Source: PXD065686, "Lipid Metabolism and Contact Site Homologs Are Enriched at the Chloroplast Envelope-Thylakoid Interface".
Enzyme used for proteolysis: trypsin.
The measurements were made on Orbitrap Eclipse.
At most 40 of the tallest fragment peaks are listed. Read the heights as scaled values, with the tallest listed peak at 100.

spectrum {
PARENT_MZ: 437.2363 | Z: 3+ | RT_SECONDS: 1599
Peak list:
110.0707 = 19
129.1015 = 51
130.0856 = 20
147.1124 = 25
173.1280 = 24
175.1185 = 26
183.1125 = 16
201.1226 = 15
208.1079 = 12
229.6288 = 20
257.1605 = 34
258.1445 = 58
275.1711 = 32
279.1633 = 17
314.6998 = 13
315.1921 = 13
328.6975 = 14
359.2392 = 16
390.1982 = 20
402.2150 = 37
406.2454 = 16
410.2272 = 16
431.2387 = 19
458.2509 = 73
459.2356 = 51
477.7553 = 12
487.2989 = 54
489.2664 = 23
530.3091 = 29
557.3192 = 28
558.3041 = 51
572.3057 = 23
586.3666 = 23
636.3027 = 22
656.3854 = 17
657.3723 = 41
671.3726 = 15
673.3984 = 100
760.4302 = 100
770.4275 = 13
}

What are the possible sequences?
QPLHVVM[Oxidation]VDQK (confidence 99%)

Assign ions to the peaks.
458.2509 → b_4-18
258.1445 → y_2-17
129.1015 → y_1-18
459.2356 → b_4-17
558.3041 → b_5-17
657.3723 → b_6-17
402.2150 → b_7-18^2+
257.1605 → y_2-18
275.1711 → y_2
557.3192 → b_5-18
147.1124 → y_1
489.2664 → y_4
572.3057 → y_5-64
636.3027 → y_5
130.0856 → y_1-17
229.6288 → b_4-18^2+
390.1982 → y_3
110.0707 → Imm-H
279.1633 → b_5-18^2+
656.3854 → b_6-18
671.3726 → y_6-64
328.6975 → b_6-18^2+
208.1079 → b_2-18